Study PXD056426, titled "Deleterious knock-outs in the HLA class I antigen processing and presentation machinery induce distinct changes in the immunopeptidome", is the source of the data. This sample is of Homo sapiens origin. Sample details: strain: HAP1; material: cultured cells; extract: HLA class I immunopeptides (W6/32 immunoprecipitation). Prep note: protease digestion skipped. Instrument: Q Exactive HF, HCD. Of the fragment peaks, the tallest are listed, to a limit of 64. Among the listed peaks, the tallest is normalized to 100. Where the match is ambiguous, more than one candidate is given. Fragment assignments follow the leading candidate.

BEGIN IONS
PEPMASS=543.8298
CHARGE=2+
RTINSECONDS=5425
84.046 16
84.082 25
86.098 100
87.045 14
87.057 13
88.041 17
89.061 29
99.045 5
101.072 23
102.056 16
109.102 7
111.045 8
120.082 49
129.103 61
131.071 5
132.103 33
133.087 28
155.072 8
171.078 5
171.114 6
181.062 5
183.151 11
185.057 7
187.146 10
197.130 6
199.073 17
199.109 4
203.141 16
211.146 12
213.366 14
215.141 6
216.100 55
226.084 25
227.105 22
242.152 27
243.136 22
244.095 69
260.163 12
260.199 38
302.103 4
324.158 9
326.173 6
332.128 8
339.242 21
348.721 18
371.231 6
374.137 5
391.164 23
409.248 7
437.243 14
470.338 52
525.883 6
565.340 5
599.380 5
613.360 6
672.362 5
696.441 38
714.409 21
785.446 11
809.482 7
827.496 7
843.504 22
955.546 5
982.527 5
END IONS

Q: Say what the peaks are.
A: [(132.103, "y1 +L"), (260.163, "y2 +Q"), (371.231, "b3 +KEI"), (613.360, "b5 +LE"), (714.409, "b6 +T"), (827.496, "b7 +I"), (955.546, "b8 +Q"), (242.152, "y2-H2O"), (243.136, "y2-NH3"), (809.482, "b7-H2O"), (84.046, "immonium E-H2O"), (84.082, "immonium K-NH3"), (86.098, "immonium L/I"), (101.072, "immonium Q"), (102.056, "immonium E")]

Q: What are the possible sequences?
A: KEILETIQL - confident, 99%
Probable second peptide in the scan: NEFPEPIKL, charge 2, m/z 543.80; its peaks: b2 244.095, y2 260.199, b3 391.164, y4 470.338, y5 599.380, y6 696.441, y7 843.504